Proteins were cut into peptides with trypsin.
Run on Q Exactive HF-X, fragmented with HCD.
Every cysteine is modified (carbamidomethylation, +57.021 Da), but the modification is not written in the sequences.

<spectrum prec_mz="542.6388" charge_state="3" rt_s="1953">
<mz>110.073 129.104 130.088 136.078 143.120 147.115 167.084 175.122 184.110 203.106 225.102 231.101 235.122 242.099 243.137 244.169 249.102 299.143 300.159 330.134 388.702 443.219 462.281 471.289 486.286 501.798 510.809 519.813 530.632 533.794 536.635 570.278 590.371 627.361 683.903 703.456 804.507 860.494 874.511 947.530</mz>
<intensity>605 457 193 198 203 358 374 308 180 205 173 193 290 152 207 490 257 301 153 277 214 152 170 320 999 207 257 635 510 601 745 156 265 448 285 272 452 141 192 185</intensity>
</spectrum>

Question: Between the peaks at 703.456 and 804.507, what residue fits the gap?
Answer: Gap 101.051: threonine (T), residue mass 101.048.

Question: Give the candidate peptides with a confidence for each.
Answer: QMITNPHTISSIKR
Probability: 99%
Other possibilities: n/a

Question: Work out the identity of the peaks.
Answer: imm. H (110.073) | y1 (175.122) | b2-H2O (242.099) | y8-H2O^2 (462.281) | y8^2 (471.289) | y9-H2O^2 (510.809) | y9^2 (519.813) | parent-H2O^3 (536.635) | b5-H2O (570.278) | y5 (590.371) | y11^2 (627.361) | y12^2 (683.903) | y6 (703.456) | y7 (804.507)

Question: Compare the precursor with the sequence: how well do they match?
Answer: m/z (calc) = 542.6312; error = +13.9 ppm.